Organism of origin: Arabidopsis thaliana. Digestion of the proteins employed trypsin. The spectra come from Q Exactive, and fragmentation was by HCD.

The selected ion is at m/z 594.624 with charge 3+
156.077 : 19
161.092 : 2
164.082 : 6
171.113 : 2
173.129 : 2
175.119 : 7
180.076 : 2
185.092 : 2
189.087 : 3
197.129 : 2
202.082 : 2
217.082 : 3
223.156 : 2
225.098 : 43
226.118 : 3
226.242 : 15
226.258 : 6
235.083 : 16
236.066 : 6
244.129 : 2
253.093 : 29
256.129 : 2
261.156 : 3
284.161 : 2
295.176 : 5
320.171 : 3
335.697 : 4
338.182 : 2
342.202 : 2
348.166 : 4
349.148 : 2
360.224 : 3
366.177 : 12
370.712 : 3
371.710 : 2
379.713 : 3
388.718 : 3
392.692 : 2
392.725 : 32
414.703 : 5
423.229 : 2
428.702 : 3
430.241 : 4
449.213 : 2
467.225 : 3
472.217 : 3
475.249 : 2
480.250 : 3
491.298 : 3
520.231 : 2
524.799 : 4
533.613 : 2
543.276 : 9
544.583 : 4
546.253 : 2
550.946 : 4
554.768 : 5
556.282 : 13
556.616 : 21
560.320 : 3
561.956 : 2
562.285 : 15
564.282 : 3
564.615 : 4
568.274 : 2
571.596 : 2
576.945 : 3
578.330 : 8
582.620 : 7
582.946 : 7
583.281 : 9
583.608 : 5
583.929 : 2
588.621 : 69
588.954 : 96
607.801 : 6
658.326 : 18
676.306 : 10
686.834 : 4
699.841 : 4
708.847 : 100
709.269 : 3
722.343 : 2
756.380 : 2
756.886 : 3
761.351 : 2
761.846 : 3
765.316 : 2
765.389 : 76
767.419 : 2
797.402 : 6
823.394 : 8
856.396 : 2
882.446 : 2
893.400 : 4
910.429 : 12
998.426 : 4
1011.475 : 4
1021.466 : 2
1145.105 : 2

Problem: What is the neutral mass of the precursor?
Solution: Computed: 1780.850 Da. Method: (m/z − 1.00728) × 3.

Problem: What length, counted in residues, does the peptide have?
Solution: Its length is 15 residues.

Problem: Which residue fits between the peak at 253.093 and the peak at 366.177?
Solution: They sit 113.084 apart, and that matches leucine or isoleucine (L/I) (residue mass 113.084).

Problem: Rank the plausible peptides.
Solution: N(deam)HITTEWDTPRPSAR, probability 0.98

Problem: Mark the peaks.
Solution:
  708.847 y12^2
  588.954 parent-NH3^3
  765.389 y13^2
  588.621 parent-H2O^3
  225.098 a2
  392.725 y7^2
  253.093 b2
  556.616 y14^3 13C
  658.326 y11^2
  235.083 b2-H2O
  556.282 y14^3
  366.177 b3
  543.276 y9^2
  175.119 y1
  607.801 y10^2
  236.066 b2-NH3
  348.166 b3-H2O
  699.841 y12-H2O^2
  430.241 y4
  998.426 b8
  756.886 y13-H2O^2 13C
  467.225 b4
  189.087 DT-CO internal
  217.082 DT internal
  185.092 PS internal
  449.213 b4-H2O
  568.274 b5
  767.419 y7-NH3
  756.380 y13-H2O^2
  342.202 y6^2
  338.182 a3
  256.129 PSA internal
  349.148 b3-NH3
  882.446 y8-NH3